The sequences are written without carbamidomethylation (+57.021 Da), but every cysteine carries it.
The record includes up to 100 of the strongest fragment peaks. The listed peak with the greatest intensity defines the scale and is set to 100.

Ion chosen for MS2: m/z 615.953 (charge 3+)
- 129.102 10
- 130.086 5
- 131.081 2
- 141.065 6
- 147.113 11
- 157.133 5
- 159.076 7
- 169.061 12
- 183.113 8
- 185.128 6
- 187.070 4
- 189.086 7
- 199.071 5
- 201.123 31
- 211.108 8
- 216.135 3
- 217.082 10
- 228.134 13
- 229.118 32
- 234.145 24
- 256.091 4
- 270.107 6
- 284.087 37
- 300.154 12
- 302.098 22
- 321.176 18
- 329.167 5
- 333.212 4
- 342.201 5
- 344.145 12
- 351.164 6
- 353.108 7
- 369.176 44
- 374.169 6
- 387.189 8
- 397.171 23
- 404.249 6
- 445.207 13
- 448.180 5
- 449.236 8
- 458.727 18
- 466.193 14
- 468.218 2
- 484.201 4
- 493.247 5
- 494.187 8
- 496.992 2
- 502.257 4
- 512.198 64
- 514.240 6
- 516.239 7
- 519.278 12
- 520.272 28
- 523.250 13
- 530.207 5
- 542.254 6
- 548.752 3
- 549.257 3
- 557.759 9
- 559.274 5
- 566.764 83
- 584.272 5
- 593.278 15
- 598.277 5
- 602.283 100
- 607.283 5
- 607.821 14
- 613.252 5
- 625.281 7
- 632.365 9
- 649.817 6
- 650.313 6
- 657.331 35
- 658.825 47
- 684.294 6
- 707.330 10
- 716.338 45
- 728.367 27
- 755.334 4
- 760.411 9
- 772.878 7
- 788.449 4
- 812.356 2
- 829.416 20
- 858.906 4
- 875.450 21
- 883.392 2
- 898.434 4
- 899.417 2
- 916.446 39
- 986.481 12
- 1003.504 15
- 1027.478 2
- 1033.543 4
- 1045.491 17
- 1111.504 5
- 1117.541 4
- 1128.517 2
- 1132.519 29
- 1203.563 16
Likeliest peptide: EGDLDLASESTAHAQSSK
How sure: confident, 99%
Modified residues: none | Formula: C74H120N22O33 | Theoretical neutral mass: 1844.8388 Da | Explained intensity: 75%
Peak assignments:
147.11  y1+
234.15  y2+
321.18  y3+
449.24  y4+
520.27  y5+
657.33  y6+
329.17  y6++
728.37  y7+
829.42  y8+
916.45  y9+
458.73  y9++
1045.49  y10+
523.25  y10++
1132.52  y11+
566.76  y11++
1203.56  y12+
602.28  y12++
658.83  y13++
716.34  y14++
772.88  y15++
858.91  y17++
187.07  b2+
302.10  b3+
530.21  b5+
129.10  y1-H2O+
130.09  y1-NH3+
216.14  y2-H2O+
502.26  y5-H2O+
898.43  y9-H2O+
899.42  y9-NH3+
1027.48  y10-H2O+
514.24  y10-H2O++
557.76  y11-H2O++
593.28  y12-H2O++
649.82  y13-H2O++
650.31  y13-NH3++
707.33  y14-H2O++
169.06  b2-H2O+
284.09  b3-H2O+
397.17  b4-H2O+
512.20  b5-H2O+
625.28  b6-H2O+
159.08  a2+
157.13  internal-LA-CO
185.13  internal-LA
189.09  internal-ST
199.07  internal-SE-H2O
201.12  internal-DL-CO
217.08  internal-SE
229.12  internal-DL
300.15  internal-DLA
342.20  internal-LDL
344.15  internal-DLD
374.17  internal-AQSS
387.19  internal-DLAS

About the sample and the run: Source species: Homo sapiens. Ions fragmented via HCD.